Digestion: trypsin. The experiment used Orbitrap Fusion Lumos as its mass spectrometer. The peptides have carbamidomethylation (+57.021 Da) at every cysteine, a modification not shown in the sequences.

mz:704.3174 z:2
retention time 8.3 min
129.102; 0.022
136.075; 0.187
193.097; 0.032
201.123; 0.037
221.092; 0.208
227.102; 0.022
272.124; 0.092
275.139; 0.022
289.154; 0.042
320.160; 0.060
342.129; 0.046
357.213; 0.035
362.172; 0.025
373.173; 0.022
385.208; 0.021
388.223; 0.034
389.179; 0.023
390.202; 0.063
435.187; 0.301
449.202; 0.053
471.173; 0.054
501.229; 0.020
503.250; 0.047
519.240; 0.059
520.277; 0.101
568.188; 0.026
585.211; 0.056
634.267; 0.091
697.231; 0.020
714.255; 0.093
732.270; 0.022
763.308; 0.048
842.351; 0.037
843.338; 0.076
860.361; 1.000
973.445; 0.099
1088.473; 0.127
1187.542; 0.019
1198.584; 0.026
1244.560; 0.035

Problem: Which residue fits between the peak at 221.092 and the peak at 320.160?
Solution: The gap amounts to 99.068; the matching residue is valine (V) at residue mass 99.068.

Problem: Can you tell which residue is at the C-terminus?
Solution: Residue: lysine (K).

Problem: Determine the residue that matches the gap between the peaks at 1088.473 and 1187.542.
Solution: A difference of 99.069 is observed; it matches valine (V), residue mass 99.068.

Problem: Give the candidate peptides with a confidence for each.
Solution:
1. YGVDIPEDENEK (secure, 99%)

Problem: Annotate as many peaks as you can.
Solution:
y1-18 129.102
imm. Y 136.075
a2 193.097
b2 221.092
int. PE 227.102
int. GVD 272.124
b3 320.160
int. PED 342.129
y3-17 373.173
int. GVDI 385.208
b4 435.187
int. PEDE 471.173
y4-18 501.229
y4 519.240
int. PEDEN 585.211
y5 634.267
int. PEDENE 714.255
y6 763.308
y7-18 842.351
y7-17 843.338
y7 860.361
y8 973.445
y9 1088.473
y10 1187.542
y11 1244.560

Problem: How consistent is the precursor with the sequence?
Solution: The expected m/z is 704.3174, making the error +0.1 ppm.

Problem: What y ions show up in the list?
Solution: y4, y5, y6, y7, y8, y9, y10 and y11.

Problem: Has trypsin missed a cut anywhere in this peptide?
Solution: Missed sites: 0.